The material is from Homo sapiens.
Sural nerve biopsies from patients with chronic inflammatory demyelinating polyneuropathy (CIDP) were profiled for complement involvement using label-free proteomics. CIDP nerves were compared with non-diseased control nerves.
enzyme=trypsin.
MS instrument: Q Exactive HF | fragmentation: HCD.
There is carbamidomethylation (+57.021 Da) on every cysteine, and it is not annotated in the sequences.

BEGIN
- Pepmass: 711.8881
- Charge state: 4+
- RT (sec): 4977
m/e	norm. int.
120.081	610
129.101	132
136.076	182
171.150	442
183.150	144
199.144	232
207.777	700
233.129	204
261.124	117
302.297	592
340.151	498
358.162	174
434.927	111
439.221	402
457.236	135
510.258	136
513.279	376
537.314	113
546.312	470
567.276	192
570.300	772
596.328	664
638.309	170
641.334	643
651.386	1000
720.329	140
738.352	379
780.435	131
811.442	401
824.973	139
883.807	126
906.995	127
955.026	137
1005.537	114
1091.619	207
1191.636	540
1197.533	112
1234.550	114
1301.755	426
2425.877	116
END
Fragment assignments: [(537.314, "y4"), (780.435, "y6 +KD"), (1091.619, "y9 +PTI"), (546.312, "y9^2"), (1301.755, "y11 +PL"), (651.386, "y11^2"), (824.973, "y14^2 +SFL"), (955.026, "y16^2 +PY"), (199.144, "b2 +VV"), (129.101, "y1-H2O"), (171.150, "a2"), (120.081, "imm F"), (136.076, "imm Y")]
Candidate: VVPYFTQTPYSFLPLPTIKDAYRK 0.90
Chemical formula: C138H206N30O35
Calculated mass: 2843.5262 Da
Mass error: -1.0 ppm
Explained intensity: 34%
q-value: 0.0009
Species: Homo sapiens